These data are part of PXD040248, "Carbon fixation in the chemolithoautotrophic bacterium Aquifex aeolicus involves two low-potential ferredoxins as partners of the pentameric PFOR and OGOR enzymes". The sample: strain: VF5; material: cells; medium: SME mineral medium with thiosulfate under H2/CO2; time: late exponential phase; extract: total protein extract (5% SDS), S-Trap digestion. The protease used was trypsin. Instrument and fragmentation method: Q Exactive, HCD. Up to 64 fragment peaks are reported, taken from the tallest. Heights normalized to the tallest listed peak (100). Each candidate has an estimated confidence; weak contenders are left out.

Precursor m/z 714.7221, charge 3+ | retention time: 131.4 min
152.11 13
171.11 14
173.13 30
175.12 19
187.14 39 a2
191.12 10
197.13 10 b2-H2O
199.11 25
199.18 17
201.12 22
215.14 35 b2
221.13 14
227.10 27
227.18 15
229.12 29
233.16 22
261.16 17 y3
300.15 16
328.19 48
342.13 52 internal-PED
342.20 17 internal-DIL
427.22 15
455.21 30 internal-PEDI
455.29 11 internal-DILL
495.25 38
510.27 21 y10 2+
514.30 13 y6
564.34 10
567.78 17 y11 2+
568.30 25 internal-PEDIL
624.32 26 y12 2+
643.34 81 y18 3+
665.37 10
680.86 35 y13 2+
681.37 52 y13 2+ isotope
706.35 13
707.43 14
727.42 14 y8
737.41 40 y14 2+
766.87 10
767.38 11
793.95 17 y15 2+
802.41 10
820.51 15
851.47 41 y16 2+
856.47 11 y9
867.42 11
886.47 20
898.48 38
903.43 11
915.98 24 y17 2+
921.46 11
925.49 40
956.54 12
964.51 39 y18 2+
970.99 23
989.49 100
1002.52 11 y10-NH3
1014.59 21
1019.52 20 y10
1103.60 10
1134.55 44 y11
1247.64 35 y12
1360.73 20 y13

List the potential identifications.
LTPEDILLIDYEGRPVGGGK
Confidence: firm